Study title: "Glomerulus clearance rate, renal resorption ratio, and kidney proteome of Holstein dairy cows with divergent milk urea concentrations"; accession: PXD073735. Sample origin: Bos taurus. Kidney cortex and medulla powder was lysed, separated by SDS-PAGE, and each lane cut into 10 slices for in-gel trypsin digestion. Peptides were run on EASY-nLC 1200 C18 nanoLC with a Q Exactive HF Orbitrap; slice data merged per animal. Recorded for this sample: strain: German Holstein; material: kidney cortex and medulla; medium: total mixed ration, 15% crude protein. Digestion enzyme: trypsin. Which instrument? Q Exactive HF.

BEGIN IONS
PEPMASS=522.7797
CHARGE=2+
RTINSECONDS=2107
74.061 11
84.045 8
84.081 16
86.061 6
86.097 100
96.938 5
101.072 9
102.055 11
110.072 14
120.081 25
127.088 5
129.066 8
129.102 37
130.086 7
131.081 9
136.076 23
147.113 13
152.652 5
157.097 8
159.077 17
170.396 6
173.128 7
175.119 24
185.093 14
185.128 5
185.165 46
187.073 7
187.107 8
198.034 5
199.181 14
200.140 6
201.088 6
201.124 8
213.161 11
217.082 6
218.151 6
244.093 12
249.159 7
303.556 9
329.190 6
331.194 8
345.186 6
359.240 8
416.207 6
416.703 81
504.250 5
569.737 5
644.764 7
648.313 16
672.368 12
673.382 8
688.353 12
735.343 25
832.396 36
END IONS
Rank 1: VLPSC(pam)DLAR 0.98
Formula: C44H77N13O14S
Matched intensity: 48%
Cleavages seen: 5 of 8
From protein: Dehydrogenase/reductase (SDR family) member 1 (DHRS1, Q2KIS4)
Position in protein: 251-259
Measured neutral mass: 1043.545 Da
Ion assignments: imm. L/I at 86.097 | internal-PS-CO at 157.097 | y(1)+ at 175.119 | internal-PS at 185.093 | internal-LA at 185.128 | a(2)+ at 185.165 | b(2)+ at 213.161 | y(3)+ at 359.240 | y(7)++ at 416.703 | y(5)+ at 648.313 | y(6)+ at 735.343 | y(7)+ at 832.396